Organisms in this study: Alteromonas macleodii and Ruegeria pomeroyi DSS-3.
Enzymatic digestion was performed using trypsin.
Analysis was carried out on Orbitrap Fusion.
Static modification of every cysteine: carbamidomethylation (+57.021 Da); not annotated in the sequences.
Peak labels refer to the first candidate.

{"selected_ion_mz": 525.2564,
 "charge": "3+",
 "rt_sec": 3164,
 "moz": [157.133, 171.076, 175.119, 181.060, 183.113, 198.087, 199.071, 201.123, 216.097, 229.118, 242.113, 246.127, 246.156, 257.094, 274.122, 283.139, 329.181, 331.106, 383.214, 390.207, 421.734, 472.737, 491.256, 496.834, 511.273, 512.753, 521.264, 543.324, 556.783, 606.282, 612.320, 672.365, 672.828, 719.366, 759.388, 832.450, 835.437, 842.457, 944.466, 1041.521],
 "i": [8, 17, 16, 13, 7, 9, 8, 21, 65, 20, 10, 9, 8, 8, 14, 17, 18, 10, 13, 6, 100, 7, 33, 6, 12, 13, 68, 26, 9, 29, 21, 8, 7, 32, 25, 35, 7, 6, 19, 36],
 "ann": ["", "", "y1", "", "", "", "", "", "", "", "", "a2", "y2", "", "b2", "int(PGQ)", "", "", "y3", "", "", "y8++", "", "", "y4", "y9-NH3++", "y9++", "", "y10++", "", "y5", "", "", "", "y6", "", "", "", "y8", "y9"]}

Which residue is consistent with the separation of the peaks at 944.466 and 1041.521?
The gap amounts to 97.055; the matching residue is proline (P) at residue mass 97.053.

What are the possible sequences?
LCSTAPGQFTQHAR (secure, 99%)
Further peaks fit a co-eluting peptide: SQLLDTGTGR/2 at m/z 524.27, with 216.10 is b2 | 329.18 is b3 | 390.21 is y4 | 491.26 is y5 | 606.28 is y6 | 719.37 is y7 | 832.45 is y8